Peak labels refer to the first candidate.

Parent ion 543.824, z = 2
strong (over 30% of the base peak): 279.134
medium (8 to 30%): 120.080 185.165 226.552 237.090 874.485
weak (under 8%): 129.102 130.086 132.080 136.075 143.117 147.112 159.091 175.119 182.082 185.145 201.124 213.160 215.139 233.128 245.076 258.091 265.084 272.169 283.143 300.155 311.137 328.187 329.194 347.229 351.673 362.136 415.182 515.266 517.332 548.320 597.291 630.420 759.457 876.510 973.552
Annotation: [(147.11, "y1"), (347.23, "y3"), (517.33, "y5"), (630.42, "y6"), (759.46, "y7"), (874.49, "y8"), (973.55, "y9"), (213.16, "b2"), (328.19, "b3"), (129.10, "y1-18"), (130.09, "y1-17"), (185.17, "a2"), (300.16, "int ELG"), (415.18, "int DELG")]
Likeliest peptide: IVDELGISLK
ID confidence: 99%
Chemical formula: C49H87N11O16 | Theoretical neutral mass: 1085.6332 Da | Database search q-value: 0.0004 | From protein: tRNA-splicing ligase RtcB (rtcB, A0AAE6CD63) | Organism: Fervidobacterium changbaicum | Measured neutral mass: 1085.633 Da

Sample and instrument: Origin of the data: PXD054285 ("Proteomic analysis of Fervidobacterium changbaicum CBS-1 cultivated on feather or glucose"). The sample originates from Fervidobacterium changbaicum. The sample: strain: CBS-1; genome: CP026721. Protease used: trypsin. The peptides were measured on Orbitrap Exploris 480.